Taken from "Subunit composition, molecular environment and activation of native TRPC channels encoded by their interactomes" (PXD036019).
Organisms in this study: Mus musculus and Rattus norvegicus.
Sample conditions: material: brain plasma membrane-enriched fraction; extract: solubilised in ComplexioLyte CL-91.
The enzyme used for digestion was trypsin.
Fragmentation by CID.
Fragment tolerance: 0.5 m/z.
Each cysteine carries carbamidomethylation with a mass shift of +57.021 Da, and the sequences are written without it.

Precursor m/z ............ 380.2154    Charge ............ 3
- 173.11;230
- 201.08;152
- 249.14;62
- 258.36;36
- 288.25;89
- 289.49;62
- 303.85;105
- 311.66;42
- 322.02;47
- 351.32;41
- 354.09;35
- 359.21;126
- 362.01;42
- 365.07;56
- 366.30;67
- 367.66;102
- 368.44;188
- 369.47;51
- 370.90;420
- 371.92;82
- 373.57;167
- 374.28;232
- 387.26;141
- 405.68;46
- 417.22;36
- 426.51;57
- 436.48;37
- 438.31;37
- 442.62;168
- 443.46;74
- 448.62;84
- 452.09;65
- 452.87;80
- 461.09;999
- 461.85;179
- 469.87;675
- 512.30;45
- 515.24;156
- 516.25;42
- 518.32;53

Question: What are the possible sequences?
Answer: SLQHSAQVLR - high, 98%

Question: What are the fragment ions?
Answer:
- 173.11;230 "a2"
- 201.08;152 "b2"
- 249.14;62 "?"
- 258.36;36 "?"
- 288.25;89 "y2"
- 289.49;62 "?"
- 303.85;105 "b6-18^2"
- 311.66;42 "?"
- 322.02;47 "?"
- 351.32;41 "?"
- 354.09;35 "?"
- 359.21;126 "?"
- 362.01;42 "?"
- 365.07;56 "?"
- 366.30;67 "?"
- 367.66;102 "b7-18^2"
- 368.44;188 "?"
- 369.47;51 "?"
- 370.90;420 "?"
- 371.92;82 "?"
- 373.57;167 "?"
- 374.28;232 "prec-18^3"
- 387.26;141 "y3"
- 405.68;46 "y7^2"
- 417.22;36 "?"
- 426.51;57 "?"
- 436.48;37 "?"
- 438.31;37 "?"
- 442.62;168 "?"
- 443.46;74 "?"
- 448.62;84 "?"
- 452.09;65 "?"
- 452.87;80 "?"
- 461.09;999 "?"
- 461.85;179 "?"
- 469.87;675 "y8^2"
- 512.30;45 "?"
- 515.24;156 "y4"
- 516.25;42 "y4+i"
- 518.32;53 "?"

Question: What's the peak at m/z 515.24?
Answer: m/z 515.24 is identified as y4, representing the last 4 residues (QVLR), charge 1+.

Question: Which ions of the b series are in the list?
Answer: b2.

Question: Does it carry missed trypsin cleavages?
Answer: There are none.